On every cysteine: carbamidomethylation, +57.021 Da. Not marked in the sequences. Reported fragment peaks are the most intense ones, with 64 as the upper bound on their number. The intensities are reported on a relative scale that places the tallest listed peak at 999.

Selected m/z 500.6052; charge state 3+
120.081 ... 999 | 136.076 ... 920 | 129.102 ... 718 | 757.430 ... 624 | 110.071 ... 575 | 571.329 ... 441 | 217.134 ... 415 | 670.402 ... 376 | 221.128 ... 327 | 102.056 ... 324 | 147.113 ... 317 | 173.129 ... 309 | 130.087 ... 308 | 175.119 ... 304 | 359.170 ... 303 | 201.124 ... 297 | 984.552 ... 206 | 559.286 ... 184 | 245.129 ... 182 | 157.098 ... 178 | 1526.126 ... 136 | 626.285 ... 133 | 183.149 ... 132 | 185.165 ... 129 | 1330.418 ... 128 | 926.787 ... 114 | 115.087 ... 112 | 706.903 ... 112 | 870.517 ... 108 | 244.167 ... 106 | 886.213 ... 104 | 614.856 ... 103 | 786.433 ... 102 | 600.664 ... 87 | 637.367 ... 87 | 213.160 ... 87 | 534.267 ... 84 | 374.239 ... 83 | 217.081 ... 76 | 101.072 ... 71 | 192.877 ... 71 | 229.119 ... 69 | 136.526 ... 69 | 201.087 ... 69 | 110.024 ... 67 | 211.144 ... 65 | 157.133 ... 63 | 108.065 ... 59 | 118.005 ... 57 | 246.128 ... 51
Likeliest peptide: VGDPFNLSVGNRPK (confident)
Backbone bonds with an ion: 9 of 13
Protein match: Flagellar motor switch protein FliM (fliM, S5ZSN7)
Explained peaks:
imm F 120.08
a(2) 129.10
y(1)-17 130.09
y(1) 147.11
b(2) 157.10
int LS-28 173.13
int LS 201.12
int PF-28 217.13
y(2) 244.17
int PF 245.13
int PFN 359.17
int PFNLS 559.29
y(5) 571.33
y(11)(2+) 614.86
y(6) 670.40
y(7) 757.43
y(8) 870.52
y(9) 984.55

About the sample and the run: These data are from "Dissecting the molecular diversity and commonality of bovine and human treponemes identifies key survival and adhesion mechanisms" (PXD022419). Recorded for this sample: organism: Treponema pedis; material: cell pellet. Protease for the digest: trypsin. Instrument = Q Exactive.